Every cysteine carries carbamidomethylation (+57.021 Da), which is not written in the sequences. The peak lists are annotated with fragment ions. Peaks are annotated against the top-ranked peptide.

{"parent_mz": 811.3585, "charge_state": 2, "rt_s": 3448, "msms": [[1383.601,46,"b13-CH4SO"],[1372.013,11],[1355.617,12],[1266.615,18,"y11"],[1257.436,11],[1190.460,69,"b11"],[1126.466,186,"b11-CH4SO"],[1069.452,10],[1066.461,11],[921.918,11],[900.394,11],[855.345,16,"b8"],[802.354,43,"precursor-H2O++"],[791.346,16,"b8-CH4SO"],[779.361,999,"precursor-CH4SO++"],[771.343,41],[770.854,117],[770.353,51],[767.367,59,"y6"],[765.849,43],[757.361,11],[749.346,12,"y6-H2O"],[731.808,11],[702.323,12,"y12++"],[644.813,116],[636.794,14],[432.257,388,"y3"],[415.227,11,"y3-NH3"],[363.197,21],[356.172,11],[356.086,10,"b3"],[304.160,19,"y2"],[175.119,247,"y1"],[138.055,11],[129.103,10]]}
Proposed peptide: AM[Oxidation]DTLGVEYGDKER + a sodium ion in place of a proton (+21.982 Da) (site open)
Assignment confidence: 40%
Other candidates: something else (60%)

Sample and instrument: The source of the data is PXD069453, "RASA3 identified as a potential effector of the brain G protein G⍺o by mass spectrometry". Taxonomy: Mus musculus. The sample: material: whole brain lysate immunoprecipitate; treatment: anti-Gαo IP, GTPγS; dose: 100 µM nucleotide; extract: gel plug in-gel tryptic digest. The proteins were cleaved with trypsin. The instrument in this experiment was Q Exactive Plus; ions were fragmented by HCD.